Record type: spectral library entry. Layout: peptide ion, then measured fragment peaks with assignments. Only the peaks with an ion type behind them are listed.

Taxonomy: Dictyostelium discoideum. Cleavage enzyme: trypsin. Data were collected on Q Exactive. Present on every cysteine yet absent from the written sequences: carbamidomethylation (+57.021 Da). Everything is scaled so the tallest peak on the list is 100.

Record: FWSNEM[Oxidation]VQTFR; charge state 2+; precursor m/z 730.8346
101.071 5.3 (imm(Q))
120.081 51.8 (imm(F))
159.091 24.5 (imm(W))
175.117 11.3 (y1)
306.160 65.0 (a2)
322.185 12.6 (y2)
334.153 36.6 (b2)
421.186 4.4 (b3)
423.237 22.4 (y3)
551.292 28.9 (y4)
650.359 20.8 (y5)
797.393 13.5 (y6)
862.438 11.1 (y7-CH4SO)
926.433 7.3 (y7)
976.486 17.9 (y8-CH4SO)
1040.472 11.1 (y8)
1063.512 100.0 (y9-CH4SO)
1110.497 6.9 (y9-NH3)
1127.513 55.4 (y9)
Conf.: confident, 99%

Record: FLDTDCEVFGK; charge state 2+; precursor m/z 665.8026
120.081 100.0 (imm(F))
129.102 4.1 (y1-H2O)
130.086 3.0 (y1-NH3)
147.112 5.2 (y1)
189.088 3.9 (internal DT-CO)
204.135 17.0 (y2)
217.081 4.0 (internal DT)
233.165 91.6 (a2)
261.159 16.7 (b2)
290.081 3.7 (internal CE)
332.107 2.3 (internal DTD)
351.203 33.6 (y3)
376.185 6.5 (b3)
389.148 6.1 (internal CEV)
405.107 3.7 (internal DCE)
450.274 11.3 (y4)
504.173 5.0 (internal DCEV)
579.314 3.5 (y5)
739.343 12.2 (y6)
854.372 10.8 (y7)
955.415 15.2 (y8)
1052.433 4.1 (y9-H2O)
1070.444 45.1 (y9)
1183.518 4.7 (y10)
Conf.: confident, 99%